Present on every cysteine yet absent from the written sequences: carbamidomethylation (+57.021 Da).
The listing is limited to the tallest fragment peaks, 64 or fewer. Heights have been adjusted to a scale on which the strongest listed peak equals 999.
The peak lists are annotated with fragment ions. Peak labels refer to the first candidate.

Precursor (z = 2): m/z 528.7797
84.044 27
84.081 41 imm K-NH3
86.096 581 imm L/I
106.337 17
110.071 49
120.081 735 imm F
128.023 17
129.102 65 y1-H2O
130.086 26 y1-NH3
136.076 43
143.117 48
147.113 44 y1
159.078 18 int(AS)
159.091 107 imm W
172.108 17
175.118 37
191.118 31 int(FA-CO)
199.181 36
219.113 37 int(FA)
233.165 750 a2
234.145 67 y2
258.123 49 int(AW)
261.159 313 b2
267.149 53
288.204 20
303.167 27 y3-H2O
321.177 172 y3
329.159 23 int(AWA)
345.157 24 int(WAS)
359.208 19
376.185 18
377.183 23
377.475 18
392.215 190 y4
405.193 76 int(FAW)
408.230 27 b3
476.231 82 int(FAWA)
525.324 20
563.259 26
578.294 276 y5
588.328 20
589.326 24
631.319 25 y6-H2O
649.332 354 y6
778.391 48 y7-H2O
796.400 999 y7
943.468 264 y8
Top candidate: LFFAWASSK (99%)
Modified residues: none
Chemical formula: C53H73N11O12
Monoisotopic mass: 1055.5440 Da
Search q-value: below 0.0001
From protein: Choline transporter-like protein (TGME49_220930, S8FAW6)
Organism: Toxoplasma gondii
Order not fixed by the main ion series: none

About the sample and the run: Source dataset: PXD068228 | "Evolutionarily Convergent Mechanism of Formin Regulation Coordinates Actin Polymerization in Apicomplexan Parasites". The sample was taken from Toxoplasma gondii ME49. Sample details: strain: ME49; extract: in-gel tryptic digest. The peptides result from digestion with trypsin. MS/MS acquired on Orbitrap Eclipse.